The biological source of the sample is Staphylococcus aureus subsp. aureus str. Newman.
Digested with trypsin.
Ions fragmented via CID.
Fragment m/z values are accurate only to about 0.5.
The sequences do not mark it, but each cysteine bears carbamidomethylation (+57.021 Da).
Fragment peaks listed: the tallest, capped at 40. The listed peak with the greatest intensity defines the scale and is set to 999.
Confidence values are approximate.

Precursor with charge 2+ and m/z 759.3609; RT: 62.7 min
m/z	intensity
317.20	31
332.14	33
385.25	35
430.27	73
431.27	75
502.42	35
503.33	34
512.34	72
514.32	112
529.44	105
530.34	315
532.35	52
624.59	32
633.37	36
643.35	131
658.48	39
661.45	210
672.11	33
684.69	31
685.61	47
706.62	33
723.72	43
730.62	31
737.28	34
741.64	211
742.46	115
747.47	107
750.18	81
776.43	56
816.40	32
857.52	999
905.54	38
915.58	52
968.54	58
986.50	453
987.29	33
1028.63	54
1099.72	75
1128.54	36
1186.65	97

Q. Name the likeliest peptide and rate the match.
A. MAESLEPEQLNEK (0.99)

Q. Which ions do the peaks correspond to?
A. 857.52 = y7, 986.50 = y8, 661.45 = b6, 643.35 = b6-H2O, 514.32 = b5-H2O, 1186.65 = y10, 750.18 = prec-H2O++, 1099.72 = y9, 968.54 = y8-H2O, 532.35 = b5, 658.48 = y11++, 633.37 = a6, 1128.54 = b10, 503.33 = y4, 332.14 = b3